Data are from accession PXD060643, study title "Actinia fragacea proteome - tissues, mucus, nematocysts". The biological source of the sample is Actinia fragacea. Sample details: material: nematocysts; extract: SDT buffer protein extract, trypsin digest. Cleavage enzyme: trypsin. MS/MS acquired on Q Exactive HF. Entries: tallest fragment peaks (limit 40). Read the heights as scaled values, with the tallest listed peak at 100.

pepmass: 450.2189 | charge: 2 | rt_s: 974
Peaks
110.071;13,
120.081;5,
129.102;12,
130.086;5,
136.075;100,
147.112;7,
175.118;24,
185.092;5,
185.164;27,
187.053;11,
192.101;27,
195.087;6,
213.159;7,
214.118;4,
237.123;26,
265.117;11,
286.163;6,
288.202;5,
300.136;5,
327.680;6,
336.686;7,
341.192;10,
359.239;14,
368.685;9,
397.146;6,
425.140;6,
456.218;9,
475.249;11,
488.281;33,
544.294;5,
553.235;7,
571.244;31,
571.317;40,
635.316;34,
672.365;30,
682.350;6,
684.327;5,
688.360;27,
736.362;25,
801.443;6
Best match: YTM[+15.9949]EALR
Confidence: 0.99
Modified residues: oxidation on M3; Mass error: +1.5 ppm; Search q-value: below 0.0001; Protein match: Alpha-actinin-1-like (LOC116297027, A0A6P8HXB0); Position in protein: 696-702
Explained peaks:
- 175.118: y1
- 288.202: y2
- 359.239: y3
- 488.281: y4
- 635.316: y5
- 736.362: y6
- 368.685: y6++
- 265.117: b2
- 571.317: y5-CH4SO
- 672.365: y6-CH4SO
- 336.686: y6-CH4SO++
- 237.123: a2
- 136.075: Y immonium